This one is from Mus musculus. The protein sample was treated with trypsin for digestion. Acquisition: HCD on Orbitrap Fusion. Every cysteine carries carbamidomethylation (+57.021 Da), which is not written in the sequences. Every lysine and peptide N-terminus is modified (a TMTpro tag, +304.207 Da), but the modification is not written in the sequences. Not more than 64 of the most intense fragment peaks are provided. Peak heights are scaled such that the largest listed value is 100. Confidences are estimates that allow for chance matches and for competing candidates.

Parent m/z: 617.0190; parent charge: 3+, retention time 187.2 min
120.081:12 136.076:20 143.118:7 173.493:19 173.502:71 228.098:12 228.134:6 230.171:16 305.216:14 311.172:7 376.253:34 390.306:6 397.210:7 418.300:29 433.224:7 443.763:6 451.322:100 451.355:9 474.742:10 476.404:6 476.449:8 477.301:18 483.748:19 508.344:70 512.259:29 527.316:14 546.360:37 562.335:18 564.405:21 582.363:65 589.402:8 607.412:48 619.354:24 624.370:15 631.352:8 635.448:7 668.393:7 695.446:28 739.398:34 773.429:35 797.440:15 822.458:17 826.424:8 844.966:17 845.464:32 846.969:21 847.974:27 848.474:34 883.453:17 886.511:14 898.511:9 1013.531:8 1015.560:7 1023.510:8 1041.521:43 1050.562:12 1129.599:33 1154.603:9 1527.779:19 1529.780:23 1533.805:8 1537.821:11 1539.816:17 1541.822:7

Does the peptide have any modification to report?
No, there is none to report.

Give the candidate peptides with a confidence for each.
ATFDSGTGLLMK - 99%

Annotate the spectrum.
y1	451.322
y2	582.363
b8	1041.521
b4	739.398
b1	376.253
y3	695.446
b2	477.301
b6	883.453
b3	624.370
intact tag	305.216
Imm-F	120.081
b9	1154.603
b8-H2O	1023.510
b5	826.424
a8	1013.531
Probable co-eluting peptide: AWGPGLEGGIVGK/3 at m/z 617.03, with y2 508.344, b2 562.335, y3 607.412, b3 619.354, b5 773.429, b6 886.511, b7 1015.560, b9 1129.599